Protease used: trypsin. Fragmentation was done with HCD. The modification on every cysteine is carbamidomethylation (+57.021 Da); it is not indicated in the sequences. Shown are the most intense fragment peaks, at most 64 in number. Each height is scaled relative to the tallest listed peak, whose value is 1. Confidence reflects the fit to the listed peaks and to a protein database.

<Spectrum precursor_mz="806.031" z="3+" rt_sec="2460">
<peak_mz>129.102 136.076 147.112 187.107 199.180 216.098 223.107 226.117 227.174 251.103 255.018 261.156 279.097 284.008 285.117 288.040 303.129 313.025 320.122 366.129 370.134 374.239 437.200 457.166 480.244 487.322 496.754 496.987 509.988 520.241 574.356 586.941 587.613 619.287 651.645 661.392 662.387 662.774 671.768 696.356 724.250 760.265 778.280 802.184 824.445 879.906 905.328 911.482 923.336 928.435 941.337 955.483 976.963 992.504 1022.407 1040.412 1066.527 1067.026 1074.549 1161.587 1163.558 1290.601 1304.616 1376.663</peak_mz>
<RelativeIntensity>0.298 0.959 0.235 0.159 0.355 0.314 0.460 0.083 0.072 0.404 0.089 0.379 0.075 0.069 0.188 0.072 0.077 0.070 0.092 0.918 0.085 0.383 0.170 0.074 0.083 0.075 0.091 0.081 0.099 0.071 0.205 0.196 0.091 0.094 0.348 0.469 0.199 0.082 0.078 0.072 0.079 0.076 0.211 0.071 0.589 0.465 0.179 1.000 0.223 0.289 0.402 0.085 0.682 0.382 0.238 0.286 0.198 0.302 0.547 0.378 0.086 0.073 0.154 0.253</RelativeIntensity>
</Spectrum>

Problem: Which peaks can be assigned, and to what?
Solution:
129.102 → y1-H2O
136.076 → immonium Y
147.112 → y1
187.107 → int(VS)
199.180 → int(IL-CO)
216.098 → int(SQ)
223.107 → int(SY-CO)
227.174 → int(IL)
251.103 → int(SY)
261.156 → y2
279.097 → int(DY)
285.117 → int(SQS-H2O)
303.129 → int(SQS)
366.129 → int(SDY)
370.134 → b5-H2O
374.239 → y3
457.166 → b6-H2O
487.322 → y4
574.356 → y5
661.392 → y6
760.265 → b9-H2O
778.280 → b9
824.445 → y7
911.482 → y8
923.336 → b10-H2O
941.337 → b10
1022.407 → b11-H2O
1040.412 → b11
1074.549 → y9
1161.587 → y10
1376.663 → y12

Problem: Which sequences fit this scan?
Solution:
1. EGSGGSTSDYVSQSYSYSSILNK (99%)

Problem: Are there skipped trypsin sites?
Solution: No site was missed.

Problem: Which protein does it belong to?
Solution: Ubiquitin carboxyl-terminal hydrolase 47 (USP47, Q96K76), residues 160 to 182.

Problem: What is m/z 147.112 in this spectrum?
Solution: The ion at m/z 147.112 is y1, corresponding to the last residue (K), charge 1+.

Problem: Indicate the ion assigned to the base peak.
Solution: That peak, m/z 911.482, is y8: the last 8 residues (SYSSILNK), charge 1+.